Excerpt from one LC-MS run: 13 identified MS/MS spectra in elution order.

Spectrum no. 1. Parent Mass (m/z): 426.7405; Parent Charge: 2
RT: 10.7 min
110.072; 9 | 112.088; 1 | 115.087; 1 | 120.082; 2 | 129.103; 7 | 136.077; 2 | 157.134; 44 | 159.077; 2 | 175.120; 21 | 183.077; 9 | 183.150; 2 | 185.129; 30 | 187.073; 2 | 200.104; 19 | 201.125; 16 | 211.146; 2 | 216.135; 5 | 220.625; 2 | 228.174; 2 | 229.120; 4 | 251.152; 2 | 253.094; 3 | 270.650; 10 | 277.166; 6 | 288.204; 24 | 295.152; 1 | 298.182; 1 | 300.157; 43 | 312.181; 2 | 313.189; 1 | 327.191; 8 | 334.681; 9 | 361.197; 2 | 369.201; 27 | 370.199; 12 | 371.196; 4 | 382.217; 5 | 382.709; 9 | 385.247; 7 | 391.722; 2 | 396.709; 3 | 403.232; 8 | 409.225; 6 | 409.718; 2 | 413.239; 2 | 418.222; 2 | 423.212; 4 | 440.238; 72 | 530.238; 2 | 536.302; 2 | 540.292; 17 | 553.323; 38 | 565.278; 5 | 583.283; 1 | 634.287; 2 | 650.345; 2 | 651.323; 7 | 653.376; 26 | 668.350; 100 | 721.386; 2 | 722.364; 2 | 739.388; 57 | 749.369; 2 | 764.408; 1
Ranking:
1. LADIAGHR (very strong)
Ions assigned:
ion	m/z
H immonium	110.072
R-NH3 immonium	112.088
a2	157.134
internal AD-CO	159.077
y1	175.120
b2	185.129
internal AD	187.073
internal DI-CO	201.125
y4²⁺	220.625
internal DI	229.120
y5²⁺	277.166
y2-NH3	295.152
b3	300.157
y2	312.181
y6²⁺	334.681
y3	369.201
y7²⁺	370.199
internal ADIA	371.196
a4	385.247
b4	413.239
prec-NH3²⁺	418.222
y4-NH3	423.212
y4	440.238
y5	553.323
y6-H2O	650.345
y6-NH3	651.323
y6	668.350
y7-NH3	722.364
y7	739.388

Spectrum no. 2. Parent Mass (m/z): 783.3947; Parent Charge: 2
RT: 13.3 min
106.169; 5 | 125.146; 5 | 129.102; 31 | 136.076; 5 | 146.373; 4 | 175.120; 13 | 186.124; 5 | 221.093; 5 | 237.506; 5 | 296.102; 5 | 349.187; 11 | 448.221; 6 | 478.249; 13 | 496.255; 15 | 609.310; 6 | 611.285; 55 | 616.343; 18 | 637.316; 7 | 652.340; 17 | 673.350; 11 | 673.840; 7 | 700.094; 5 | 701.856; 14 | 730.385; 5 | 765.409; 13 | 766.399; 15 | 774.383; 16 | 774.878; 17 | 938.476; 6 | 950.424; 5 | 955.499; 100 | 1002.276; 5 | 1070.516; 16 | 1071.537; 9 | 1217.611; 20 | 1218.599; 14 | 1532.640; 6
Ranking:
1. FGKYDPQNPTKDR (strong)
Ions assigned:
ion	m/z
Y immonium	136.076
y1	175.120
internal GK	186.124
internal GKY	349.187
y8²⁺	478.249
b4	496.255
b5	611.285
y5	616.343
y6	730.385
prec-H2O²⁺	774.383
prec-NH3²⁺	774.878
y8-NH3	938.476
b8	950.424
y8	955.499
y9	1070.516

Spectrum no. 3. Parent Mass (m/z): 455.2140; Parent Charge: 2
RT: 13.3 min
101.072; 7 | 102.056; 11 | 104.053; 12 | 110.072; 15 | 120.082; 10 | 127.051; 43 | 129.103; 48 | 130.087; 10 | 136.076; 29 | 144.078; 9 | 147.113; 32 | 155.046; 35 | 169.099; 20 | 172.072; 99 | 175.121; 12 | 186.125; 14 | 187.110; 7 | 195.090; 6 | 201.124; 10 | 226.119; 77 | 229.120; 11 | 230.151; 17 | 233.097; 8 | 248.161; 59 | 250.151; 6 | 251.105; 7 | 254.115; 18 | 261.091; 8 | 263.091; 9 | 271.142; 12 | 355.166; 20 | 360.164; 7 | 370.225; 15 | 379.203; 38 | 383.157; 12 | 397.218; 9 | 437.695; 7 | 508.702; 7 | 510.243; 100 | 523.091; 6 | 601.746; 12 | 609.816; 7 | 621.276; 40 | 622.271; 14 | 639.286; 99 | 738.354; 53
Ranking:
1. GNVEMMTK (very strong)
Ions assigned:
ion	m/z
E immonium	102.056
M immonium	104.053
y1-H2O	129.103
y1-NH3	130.087
a2	144.078
y1	147.113
b2-NH3	155.046
b2	172.072
internal VE-CO	201.124
internal VE	229.120
y2-H2O	230.151
internal MT	233.097
y2	248.161
b3-NH3	254.115
internal EM	261.091
internal MM	263.091
b3	271.142
y3	379.203
b4-NH3	383.157
y4	510.243
y5-H2O	621.276
y5	639.286
y6	738.354

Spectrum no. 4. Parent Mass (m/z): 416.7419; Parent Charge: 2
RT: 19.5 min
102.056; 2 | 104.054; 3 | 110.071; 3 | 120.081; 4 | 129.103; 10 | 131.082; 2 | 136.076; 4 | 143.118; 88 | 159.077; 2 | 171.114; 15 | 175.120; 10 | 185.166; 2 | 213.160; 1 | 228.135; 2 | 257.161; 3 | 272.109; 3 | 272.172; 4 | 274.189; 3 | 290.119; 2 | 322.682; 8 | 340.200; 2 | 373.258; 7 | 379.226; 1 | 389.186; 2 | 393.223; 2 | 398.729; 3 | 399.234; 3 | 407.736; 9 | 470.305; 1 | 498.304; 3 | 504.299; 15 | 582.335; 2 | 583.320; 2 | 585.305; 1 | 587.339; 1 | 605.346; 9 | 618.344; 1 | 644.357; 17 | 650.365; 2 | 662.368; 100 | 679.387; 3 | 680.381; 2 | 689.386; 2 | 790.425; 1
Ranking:
1. GIGTMVVR (very strong)
Ions assigned:
ion	m/z
M immonium	104.054
internal GT-CO	131.082
a2	143.118
internal GT	159.077
b2	171.114
y1	175.120
b3	228.135
y2-NH3	257.161
internal GTM-H2O	272.109
y2	274.189
internal GTM	290.119
y6-H2O²⁺	322.682
y3	373.258
y7-H2O²⁺	379.226
internal GTMV	389.186
prec-H2O²⁺	407.736
y4	504.299
y5-H2O	587.339
y5	605.346
y6-H2O	644.357
y6	662.368

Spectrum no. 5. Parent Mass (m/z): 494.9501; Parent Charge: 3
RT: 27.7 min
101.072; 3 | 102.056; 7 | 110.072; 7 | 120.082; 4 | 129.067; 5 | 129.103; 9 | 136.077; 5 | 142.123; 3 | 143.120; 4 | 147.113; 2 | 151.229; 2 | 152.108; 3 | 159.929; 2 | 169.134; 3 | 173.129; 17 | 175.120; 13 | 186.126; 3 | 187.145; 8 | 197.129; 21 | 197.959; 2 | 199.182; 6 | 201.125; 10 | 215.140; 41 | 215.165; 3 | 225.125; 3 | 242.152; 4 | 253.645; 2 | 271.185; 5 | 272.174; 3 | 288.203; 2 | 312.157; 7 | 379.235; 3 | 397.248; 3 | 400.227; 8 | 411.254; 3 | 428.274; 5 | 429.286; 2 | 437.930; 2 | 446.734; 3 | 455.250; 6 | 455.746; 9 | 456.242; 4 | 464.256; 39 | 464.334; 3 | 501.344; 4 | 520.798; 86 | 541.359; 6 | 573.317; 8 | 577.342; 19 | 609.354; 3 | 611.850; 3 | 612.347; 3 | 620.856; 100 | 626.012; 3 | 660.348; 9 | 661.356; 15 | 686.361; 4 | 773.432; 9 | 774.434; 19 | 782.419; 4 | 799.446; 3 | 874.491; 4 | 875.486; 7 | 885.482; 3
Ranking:
1. EISLLQEEIPRR (very strong)
Ions assigned:
ion	m/z
Q immonium	101.072
a1	102.056
internal IS-CO	173.129
y1	175.120
internal IS	201.125
a2	215.140
b2-H2O	225.125
internal LQ	242.152
y4²⁺	271.185
b3-H2O	312.157
y6²⁺	400.227
y3	428.274
y7-H2O²⁺	455.250
y7-NH3²⁺	455.746
y7²⁺	464.256
y8²⁺	520.798
y4	541.359
y9²⁺	577.342
y10-H2O²⁺	611.850
y10-NH3²⁺	612.347
y10²⁺	620.856
y6-NH3	782.419
y6	799.446

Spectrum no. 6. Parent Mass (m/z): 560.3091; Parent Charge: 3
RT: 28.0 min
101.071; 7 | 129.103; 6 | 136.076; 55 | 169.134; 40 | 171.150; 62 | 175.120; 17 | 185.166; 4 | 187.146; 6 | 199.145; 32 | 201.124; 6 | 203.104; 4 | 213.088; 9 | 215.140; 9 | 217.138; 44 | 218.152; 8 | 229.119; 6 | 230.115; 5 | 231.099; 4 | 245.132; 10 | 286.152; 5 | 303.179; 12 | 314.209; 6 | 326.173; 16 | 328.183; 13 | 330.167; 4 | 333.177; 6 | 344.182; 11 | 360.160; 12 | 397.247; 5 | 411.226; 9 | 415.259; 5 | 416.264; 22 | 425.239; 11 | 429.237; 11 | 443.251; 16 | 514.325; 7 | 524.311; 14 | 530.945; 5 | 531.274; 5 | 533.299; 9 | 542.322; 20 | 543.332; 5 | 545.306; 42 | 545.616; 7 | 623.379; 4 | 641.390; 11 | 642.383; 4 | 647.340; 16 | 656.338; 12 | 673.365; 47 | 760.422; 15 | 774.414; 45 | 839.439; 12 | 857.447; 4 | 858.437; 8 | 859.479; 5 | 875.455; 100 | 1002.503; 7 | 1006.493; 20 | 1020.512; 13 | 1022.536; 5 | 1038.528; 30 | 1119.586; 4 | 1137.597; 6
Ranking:
1. VVETLVYTTQEIQR (very strong)
Ions assigned:
ion	m/z
Q immonium	101.071
Y immonium	136.076
a2	171.150
y1	175.120
internal TL-CO	187.146
b2	199.145
internal VE-CO	201.124
internal TT	203.104
internal ET-H2O	213.088
internal TL	215.140
internal VE	229.119
internal TQ	230.115
internal ET	231.099
y2-NH3	286.152
y2	303.179
internal TLV	314.209
internal ETL-H2O	326.173
internal VET	330.167
internal ETL	344.182
b4-H2O	411.226
y3	416.264
b4	429.237
internal VETL	443.251
a5	514.325
b5-H2O	524.311
b5	542.322
y4	545.306
b6-H2O	623.379
b6	641.390
y5-NH3	656.338
y5	673.365
y6	774.414
y7-H2O	857.447
y7-NH3	858.437
y7	875.455
y8-H2O	1020.512
y8	1038.528
y9-H2O	1119.586
y9	1137.597
Likely co-fragmented peptide: LMDLNSLDAK/2 at m/z 560.29, with y2 218.152, b2 245.132, y3 333.177, b3 360.160, y5 533.299, y6 647.340, y7 760.422, y9 1006.493

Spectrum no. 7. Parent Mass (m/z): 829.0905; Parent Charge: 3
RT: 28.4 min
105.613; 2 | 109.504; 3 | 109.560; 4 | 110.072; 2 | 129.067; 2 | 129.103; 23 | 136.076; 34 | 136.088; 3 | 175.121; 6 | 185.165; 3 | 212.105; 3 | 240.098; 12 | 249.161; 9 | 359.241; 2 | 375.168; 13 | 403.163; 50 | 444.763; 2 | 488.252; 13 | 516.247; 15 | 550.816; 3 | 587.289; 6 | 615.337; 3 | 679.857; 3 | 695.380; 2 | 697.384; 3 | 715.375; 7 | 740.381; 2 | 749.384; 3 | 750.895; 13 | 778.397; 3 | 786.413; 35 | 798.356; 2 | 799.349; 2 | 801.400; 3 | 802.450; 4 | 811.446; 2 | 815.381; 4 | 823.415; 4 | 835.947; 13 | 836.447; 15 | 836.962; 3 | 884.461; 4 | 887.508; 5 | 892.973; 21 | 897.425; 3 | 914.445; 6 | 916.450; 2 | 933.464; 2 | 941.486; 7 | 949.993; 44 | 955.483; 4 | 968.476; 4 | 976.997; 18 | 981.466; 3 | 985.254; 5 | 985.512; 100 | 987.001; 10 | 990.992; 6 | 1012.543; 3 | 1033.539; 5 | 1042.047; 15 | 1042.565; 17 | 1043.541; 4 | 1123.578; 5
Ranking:
1. (pyro)-QQYIANNVAAAEEERKQAEALR (very strong)
Ions assigned:
ion	m/z
Y immonium	136.076
y1	175.121
a2	212.105
b2	240.098
y3	359.241
a3	375.168
b3	403.163
a4	488.252
b4	516.247
y9²⁺	550.816
b5	587.289
y10²⁺	615.337
y11²⁺	679.857
y12²⁺	715.375
y13²⁺	750.895
y14²⁺	786.413
b7-NH3	798.356
b7	815.381
prec-NH3³⁺	823.415
y15²⁺	835.947
y15²⁺ isotope	836.447
y16-NH3²⁺	884.461
y16²⁺	892.973
b8-NH3	897.425
b8	914.445
y17-NH3²⁺	941.486
y17²⁺	949.993
y18-NH3²⁺	976.997
y18²⁺	985.512
y19-NH3²⁺	1033.539
y19²⁺	1042.047
y20²⁺	1123.578

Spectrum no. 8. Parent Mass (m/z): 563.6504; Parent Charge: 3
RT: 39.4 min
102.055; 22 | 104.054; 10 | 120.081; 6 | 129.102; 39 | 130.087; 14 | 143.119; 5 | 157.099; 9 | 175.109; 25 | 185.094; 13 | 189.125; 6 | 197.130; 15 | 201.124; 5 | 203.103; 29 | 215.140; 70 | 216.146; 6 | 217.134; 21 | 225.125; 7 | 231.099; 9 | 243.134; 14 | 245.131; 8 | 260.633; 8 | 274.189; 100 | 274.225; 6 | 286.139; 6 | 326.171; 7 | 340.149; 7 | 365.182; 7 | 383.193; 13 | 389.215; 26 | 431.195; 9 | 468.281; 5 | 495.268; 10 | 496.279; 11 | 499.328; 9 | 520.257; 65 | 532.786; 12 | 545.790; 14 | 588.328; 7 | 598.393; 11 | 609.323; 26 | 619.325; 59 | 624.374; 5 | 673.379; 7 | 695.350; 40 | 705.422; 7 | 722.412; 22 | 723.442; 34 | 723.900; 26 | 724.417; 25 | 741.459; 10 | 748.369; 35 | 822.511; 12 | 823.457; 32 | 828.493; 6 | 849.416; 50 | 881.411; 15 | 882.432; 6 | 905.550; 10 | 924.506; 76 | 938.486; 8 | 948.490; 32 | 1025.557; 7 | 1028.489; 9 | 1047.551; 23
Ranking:
1. ELTGLKVVTEVMDVR (very strong)
Ions assigned:
ion	m/z
a1	102.055
M immonium	104.054
internal VT	201.124
internal TE-CO	203.103
a2	215.140
b2-H2O	225.125
internal TE	231.099
b2	243.134
y4²⁺	260.633
y2	274.189
b3-H2O	326.171
b4-H2O	383.193
y3	389.215
b5-H2O	496.279
y4	520.257
y10²⁺	588.328
y5	619.325
b6-H2O	624.374
y12²⁺	673.379
b7-H2O	723.442
y13²⁺	723.900
b7-NH3	724.417
b7	741.459
y6	748.369
b8-H2O	822.511
y7	849.416
y8	948.490
y9	1047.551

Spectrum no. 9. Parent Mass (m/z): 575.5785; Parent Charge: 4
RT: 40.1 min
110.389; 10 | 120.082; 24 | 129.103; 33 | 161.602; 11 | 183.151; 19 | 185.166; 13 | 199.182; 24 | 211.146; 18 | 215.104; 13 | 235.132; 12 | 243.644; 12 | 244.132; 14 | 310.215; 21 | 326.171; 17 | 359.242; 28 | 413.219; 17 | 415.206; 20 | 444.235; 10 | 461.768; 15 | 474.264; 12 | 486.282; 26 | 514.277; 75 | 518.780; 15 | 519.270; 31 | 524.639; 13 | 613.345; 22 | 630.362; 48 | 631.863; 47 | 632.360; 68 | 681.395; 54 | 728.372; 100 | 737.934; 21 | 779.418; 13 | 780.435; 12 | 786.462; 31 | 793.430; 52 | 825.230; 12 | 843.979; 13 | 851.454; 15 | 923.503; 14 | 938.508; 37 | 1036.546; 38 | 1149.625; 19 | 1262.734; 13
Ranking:
1. SRGNVVDPLVLIDKYGVDAIR (very strong)
Ions assigned:
ion	m/z
internal PL-CO	183.151
internal PL	211.146
internal VD	215.104
internal DK	244.132
internal PLV	310.215
internal DPL	326.171
y3	359.242
b8²⁺	413.219
b4	415.206
y4	474.264
a5	486.282
b5	514.277
y9²⁺	518.780
y14³⁺	524.639
b6	613.345
y6	630.362
y11²⁺	631.863
y11²⁺ isotope	632.360
y12²⁺	681.395
b7	728.372
y13²⁺	737.934
y14²⁺	786.462
y7	793.430
y15²⁺	843.979
b9	938.508
y9	1036.546
y10	1149.625
y11	1262.734

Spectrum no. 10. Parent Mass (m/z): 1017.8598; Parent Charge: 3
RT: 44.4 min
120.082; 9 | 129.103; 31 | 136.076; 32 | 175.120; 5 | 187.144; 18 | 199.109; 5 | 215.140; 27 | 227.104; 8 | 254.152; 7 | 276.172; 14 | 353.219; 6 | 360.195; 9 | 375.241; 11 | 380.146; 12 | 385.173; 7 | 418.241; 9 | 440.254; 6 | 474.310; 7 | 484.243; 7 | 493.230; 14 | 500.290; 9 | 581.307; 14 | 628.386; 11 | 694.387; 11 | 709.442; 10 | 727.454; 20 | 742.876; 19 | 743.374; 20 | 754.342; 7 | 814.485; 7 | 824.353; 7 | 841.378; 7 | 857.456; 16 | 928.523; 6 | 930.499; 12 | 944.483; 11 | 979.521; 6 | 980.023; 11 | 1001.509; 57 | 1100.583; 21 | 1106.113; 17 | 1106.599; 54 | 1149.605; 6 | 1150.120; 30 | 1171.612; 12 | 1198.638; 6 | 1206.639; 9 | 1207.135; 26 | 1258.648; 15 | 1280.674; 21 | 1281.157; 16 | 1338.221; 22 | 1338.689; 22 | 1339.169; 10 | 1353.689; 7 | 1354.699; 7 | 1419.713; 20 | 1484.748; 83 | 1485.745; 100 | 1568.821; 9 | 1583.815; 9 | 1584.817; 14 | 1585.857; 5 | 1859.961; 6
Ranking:
1. LTYDFNSPGVVFKVPESAVGSYLYTAAR (very strong)
Ions assigned:
ion	m/z
F immonium	120.082
Y immonium	136.076
y1	175.120
a2	187.144
internal PE-CO	199.109
b2	215.140
internal PE	227.104
internal PGV	254.152
internal FK	276.172
internal PGVV	353.219
b3-H2O	360.195
internal VFK	375.241
internal TYD	380.146
internal PESA	385.173
y4	418.241
internal VVFK	474.310
internal PESAV	484.243
b4	493.230
internal PGVVF	500.290
y5	581.307
internal PGVVFK	628.386
y6	694.387
y14²⁺	742.876
y14²⁺ isotope	743.374
b6	754.342
b7-NH3	824.353
b7	841.378
y7	857.456
y8	944.483
y18²⁺	979.521
y18²⁺ isotope	980.023
y9	1001.509
y10	1100.583
y21²⁺	1106.113
y22²⁺	1149.605
y11	1171.612
y23²⁺	1206.639
y12	1258.648
y14	1484.748
y14 isotope	1485.745
y15	1583.815
y15 isotope	1584.817

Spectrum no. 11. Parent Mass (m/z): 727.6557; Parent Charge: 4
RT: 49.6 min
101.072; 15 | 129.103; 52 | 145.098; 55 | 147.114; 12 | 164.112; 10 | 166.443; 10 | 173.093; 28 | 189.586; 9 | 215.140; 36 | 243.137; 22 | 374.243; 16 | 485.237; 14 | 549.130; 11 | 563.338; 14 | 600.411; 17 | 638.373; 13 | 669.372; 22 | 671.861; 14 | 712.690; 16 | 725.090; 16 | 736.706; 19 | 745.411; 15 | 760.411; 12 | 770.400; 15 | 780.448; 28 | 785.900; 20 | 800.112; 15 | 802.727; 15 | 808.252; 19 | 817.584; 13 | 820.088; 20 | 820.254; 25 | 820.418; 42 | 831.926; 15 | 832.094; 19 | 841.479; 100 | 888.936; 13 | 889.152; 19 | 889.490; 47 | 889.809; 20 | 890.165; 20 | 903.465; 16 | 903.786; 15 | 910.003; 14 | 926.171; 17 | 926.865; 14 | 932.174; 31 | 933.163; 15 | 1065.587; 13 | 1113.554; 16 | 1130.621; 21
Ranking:
1. IEGVLHEFSTIPGVREDVTDIILNLK (strong)
Ions assigned:
ion	m/z
y1-H2O	129.103
y1	147.114
a2	215.140
b2	243.137
y3	374.243
y10-H2O²⁺	563.338
y5	600.411
b7-H2O	760.411
y15²⁺	841.479
y24³⁺	889.152
y16-NH3²⁺	889.490
y25³⁺	932.174
y19²⁺	1065.587
b10	1113.554

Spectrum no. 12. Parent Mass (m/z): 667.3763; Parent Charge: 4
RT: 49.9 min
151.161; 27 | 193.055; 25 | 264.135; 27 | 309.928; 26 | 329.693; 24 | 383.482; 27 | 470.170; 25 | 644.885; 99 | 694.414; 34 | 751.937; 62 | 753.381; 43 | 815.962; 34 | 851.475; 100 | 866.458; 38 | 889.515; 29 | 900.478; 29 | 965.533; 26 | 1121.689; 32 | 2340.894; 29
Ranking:
1. VPELDAQLVAENVAAQIEKRVAFR (strong)
Ions assigned:
ion	m/z
y11²⁺	644.885
y12²⁺	694.414
b7	753.381
y14²⁺	815.962
y15²⁺	851.475
b8	866.458
b9	965.533

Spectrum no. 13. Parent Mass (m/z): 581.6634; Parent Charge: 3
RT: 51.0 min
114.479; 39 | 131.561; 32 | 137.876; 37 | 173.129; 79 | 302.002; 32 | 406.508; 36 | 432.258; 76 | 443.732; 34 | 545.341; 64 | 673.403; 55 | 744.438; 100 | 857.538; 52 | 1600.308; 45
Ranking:
1. TVDEAVSLALAQLGISR (strong)
Ions assigned:
ion	m/z
a2	173.129
y4	432.258
y5	545.341
y6	673.403
y7	744.438

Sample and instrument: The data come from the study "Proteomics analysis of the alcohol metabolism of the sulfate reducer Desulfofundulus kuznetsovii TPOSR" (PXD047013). Origin (species): Desulfofundulus sp. TPOSR. Enzyme used for proteolysis: trypsin. Spectra from Orbitrap Exploris 480, fragmentation method HCD.